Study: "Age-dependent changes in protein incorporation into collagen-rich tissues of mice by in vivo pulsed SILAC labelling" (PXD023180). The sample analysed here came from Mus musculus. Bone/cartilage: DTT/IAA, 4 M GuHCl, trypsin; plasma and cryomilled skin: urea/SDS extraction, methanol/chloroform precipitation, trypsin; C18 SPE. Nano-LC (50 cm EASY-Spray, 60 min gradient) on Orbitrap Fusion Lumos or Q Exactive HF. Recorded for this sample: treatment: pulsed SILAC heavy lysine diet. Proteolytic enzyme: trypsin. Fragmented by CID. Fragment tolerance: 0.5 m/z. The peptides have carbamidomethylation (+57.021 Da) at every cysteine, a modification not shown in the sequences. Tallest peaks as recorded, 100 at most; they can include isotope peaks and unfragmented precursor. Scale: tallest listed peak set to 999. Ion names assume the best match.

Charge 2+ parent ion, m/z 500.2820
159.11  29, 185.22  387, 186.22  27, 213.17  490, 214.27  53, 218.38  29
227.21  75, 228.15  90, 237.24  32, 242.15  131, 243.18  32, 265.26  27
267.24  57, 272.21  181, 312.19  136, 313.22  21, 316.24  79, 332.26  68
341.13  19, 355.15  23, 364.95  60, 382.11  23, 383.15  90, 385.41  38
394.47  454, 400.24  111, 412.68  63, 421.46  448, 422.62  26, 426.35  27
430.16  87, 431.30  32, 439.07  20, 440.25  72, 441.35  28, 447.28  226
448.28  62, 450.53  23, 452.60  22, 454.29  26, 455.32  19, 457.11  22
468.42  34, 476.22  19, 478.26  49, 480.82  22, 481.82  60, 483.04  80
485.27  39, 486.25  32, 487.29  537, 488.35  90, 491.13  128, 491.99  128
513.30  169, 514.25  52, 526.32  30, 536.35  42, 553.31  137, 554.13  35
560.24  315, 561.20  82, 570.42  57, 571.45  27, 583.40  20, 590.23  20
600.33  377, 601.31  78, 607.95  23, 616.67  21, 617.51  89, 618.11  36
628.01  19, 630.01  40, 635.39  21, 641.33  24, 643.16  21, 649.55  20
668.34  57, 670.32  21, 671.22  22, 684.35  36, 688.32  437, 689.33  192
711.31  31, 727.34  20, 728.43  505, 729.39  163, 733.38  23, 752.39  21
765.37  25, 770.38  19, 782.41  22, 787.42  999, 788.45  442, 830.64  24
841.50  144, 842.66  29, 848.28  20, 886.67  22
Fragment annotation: {"316.24": "y2", "430.16": "y3", "487.29": "y4", "600.33": "y5", "728.43": "y6", "841.50": "y7", "421.46": "y7²⁺", "159.11": "b2", "272.21": "b3", "400.24": "b4", "513.30": "b5", "570.42": "b6", "684.35": "b7", "383.15": "b4-NH3", "553.31": "b6-NH3", "491.13": "precursor-H2O²⁺", "431.30": "y3 13C", "488.35": "y4 13C", "514.25": "b5 13C", "554.13": "b6-NH3 13C", "571.45": "b6 13C", "601.31": "y5 13C", "729.39": "y6 13C", "842.66": "y7 13C"}
Putative IDs:
#1 SAIQLGNYK(+6.02) [confident, 99%]
Modifications: a heavy SILAC label on K9
Monoisotopic mass: 998.5492 Da
Precursor mass error: +0.2 ppm
Neutral mass: 998.549 Da
Residues the ladder does not order: S1-A2, Y8-K9